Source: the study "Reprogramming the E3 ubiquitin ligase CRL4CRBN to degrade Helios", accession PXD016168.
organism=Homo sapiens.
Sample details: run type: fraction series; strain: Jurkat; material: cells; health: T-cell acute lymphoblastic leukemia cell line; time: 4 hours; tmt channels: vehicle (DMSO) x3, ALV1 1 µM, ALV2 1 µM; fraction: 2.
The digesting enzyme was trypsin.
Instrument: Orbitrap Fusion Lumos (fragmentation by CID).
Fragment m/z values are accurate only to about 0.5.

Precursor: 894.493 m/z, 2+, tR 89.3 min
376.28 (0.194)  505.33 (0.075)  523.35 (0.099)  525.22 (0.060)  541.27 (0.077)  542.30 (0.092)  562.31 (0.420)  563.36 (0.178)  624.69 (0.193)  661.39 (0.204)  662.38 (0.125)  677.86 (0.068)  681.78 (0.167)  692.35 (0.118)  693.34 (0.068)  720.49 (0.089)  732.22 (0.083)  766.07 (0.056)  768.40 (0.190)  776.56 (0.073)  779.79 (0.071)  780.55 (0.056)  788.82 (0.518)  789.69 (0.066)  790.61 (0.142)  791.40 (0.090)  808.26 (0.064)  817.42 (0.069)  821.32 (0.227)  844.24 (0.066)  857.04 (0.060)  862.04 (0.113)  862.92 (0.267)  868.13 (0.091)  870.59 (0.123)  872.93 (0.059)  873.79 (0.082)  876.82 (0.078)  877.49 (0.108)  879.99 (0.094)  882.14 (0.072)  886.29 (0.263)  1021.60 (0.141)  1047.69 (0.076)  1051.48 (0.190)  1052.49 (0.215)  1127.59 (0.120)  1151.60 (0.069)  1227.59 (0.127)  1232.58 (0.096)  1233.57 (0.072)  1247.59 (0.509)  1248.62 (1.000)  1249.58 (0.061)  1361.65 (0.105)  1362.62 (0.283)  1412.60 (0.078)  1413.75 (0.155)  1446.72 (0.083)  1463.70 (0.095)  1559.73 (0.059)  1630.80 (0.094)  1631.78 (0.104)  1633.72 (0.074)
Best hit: IVLTNPVC(+57.02)TEVGEK(+229.16) - secure
Modified residues: carbamidomethylation on C8 and a TMT 6/10/11-plex tag on K14
Matched intensity: 33%
Backbone bonds with an ion: 9 of 13
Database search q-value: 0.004
Observed mass: 1786.971 Da
Peaks accounted for:
376.28 (0.194) [y1]  505.33 (0.075) [y2]  523.35 (0.099) [b5-H2O]  525.22 (0.060) [none]  541.27 (0.077) [b5]  542.30 (0.092) [none]  562.31 (0.420) [y3]  563.36 (0.178) [y3 isotope]  624.69 (0.193) [none]  661.39 (0.204) [y4]  662.38 (0.125) [none]  677.86 (0.068) [none]  681.78 (0.167) [none]  692.35 (0.118) [none]  693.34 (0.068) [none]  720.49 (0.089) [b7-NH3]  732.22 (0.083) [none]  766.07 (0.056) [none]  768.40 (0.190) [none]  776.56 (0.073) [none]  779.79 (0.071) [none]  780.55 (0.056) [none]  788.82 (0.518) [y12++]  789.69 (0.066) [none]  790.61 (0.142) [y5]  791.40 (0.090) [none]  808.26 (0.064) [none]  817.42 (0.069) [none]  821.32 (0.227) [none]  844.24 (0.066) [none]  857.04 (0.060) [none]  862.04 (0.113) [none]  862.92 (0.267) [none]  868.13 (0.091) [none]  870.59 (0.123) [none]  872.93 (0.059) [none]  873.79 (0.082) [none]  876.82 (0.078) [none]  877.49 (0.108) [none]  879.99 (0.094) [none]  882.14 (0.072) [none]  886.29 (0.263) [none]  1021.60 (0.141) [none]  1047.69 (0.076) [none]  1051.48 (0.190) [y7]  1052.49 (0.215) [none]  1127.59 (0.120) [b10]  1151.60 (0.069) [none]  1227.59 (0.127) [none]  1232.58 (0.096) [none]  1233.57 (0.072) [none]  1247.59 (0.509) [y9]  1248.62 (1.000) [none]  1249.58 (0.061) [none]  1361.65 (0.105) [y10]  1362.62 (0.283) [none]  1412.60 (0.078) [b13]  1413.75 (0.155) [none]  1446.72 (0.083) [none]  1463.70 (0.095) [none]  1559.73 (0.059) [none]  1630.80 (0.094) [none]  1631.78 (0.104) [none]  1633.72 (0.074) [none]